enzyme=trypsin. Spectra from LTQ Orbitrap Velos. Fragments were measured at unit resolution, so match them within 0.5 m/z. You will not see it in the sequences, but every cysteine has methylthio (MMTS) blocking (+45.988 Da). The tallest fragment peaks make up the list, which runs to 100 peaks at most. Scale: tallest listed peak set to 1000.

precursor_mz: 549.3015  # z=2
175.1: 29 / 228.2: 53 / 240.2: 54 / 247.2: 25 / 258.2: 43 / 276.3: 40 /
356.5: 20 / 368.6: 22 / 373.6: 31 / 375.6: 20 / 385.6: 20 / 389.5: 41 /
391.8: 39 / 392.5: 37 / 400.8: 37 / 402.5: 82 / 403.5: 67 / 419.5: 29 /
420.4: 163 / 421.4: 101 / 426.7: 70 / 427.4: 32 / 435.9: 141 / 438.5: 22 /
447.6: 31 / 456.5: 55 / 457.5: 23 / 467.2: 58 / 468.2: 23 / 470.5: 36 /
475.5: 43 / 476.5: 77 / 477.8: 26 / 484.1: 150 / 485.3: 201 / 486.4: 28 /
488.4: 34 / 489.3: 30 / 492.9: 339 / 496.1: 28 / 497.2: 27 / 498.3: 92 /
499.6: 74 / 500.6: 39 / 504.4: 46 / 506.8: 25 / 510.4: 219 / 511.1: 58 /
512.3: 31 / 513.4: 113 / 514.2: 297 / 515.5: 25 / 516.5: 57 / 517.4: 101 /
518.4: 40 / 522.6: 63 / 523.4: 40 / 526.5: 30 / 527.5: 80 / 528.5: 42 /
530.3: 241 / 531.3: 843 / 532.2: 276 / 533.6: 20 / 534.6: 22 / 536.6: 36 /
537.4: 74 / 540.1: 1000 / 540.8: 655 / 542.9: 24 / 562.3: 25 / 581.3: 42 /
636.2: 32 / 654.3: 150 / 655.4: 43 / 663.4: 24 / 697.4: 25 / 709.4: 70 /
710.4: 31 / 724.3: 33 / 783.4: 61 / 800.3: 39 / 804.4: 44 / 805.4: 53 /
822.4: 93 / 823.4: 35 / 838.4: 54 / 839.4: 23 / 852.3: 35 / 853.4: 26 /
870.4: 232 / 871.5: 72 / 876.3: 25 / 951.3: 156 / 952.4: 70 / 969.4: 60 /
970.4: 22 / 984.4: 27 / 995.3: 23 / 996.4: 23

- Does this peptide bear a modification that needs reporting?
  Modifications to report: none.

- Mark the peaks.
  [(517.4, "y4"), (654.3, "y5"), (783.4, "y6"), (870.4, "y7"), (435.9, "y7 2+"), (984.4, "y8"), (492.9, "y8 2+"), (581.3, "b5"), (709.4, "b6"), (822.4, "b7"), (951.3, "b8"), (852.3, "y7-H2O"), (804.4, "b7-H2O"), (805.4, "b7-NH3"), (540.1, "prec-H2O 2+"), (518.4, "y4 isotope"), (655.4, "y5 isotope"), (710.4, "b6 isotope"), (823.4, "b7 isotope"), (871.5, "y7 isotope"), (952.4, "b8 isotope")]

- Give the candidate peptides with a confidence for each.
  INSEHKIEK
Estimated probability: 0.99
Runners-up: none in contention

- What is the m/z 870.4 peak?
  The ion at m/z 870.4 is y7, corresponding to the last 7 residues (SEHKIEK), charge 1+.

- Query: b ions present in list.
  b5, b6, b7 and b8.

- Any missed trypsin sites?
  1 found, after K6.